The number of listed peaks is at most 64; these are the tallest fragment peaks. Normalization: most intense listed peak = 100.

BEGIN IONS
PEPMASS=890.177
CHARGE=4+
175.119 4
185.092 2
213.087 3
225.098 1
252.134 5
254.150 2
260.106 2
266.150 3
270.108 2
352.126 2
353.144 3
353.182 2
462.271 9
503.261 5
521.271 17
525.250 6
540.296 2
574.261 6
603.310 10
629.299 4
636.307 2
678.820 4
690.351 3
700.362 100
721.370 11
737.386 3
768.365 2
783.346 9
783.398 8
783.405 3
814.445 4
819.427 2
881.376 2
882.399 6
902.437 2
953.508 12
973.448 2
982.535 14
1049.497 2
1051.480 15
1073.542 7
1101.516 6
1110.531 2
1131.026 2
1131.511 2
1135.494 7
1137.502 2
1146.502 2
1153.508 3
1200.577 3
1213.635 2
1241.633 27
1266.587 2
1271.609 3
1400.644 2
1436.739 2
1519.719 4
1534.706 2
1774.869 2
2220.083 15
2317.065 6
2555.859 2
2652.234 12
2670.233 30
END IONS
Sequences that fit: {"GAMPPAPVPPGTPAPPGPATMMPDGTLGLT[Phospho]PPTTER": 0.90}
PTMs: phosphorylation on T30 | Monoisotopic mass: 3556.6806 Da | Intensity explained: 59% | Organism: Mus musculus | Observed mass: 3556.679 Da
Fragment matches: 175.119 -> y1 | 185.092 -> int PD-CO | 213.087 -> int PD | 252.134 -> int PPG | 260.106 -> b3 | 266.150 -> int PPA | 270.108 -> int PDG | 352.126 -> int GLT[Phospho] | 353.182 -> int PPGT | 462.271 -> int PPAPV | 521.271 -> int PPGTPA | 525.250 -> b6 | 603.310 -> y5 | 700.362 -> y6 | 721.370 -> b8 | 783.398 -> y7-H3PO4 | 881.376 -> y7 | 953.508 -> y9-H3PO4 | 1051.480 -> y9 | 1073.542 -> b12 | 1213.635 -> a14 | 1241.633 -> b14 | 1436.739 -> y14-H3PO4 | 1534.706 -> y14 | 2317.065 -> y22

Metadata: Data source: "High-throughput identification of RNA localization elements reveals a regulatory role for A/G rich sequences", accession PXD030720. Organism(s): Mus musculus. The sample: material: RNA pull-down eluate from differentiated neuronal cell lysate; extract: desthiobiotinylated RNA affinity purification. Cleaved with trypsin. Instrument: Q Exactive HF. Fragment m/z values are singly charged equivalents where a charge could be assigned, and as recorded otherwise.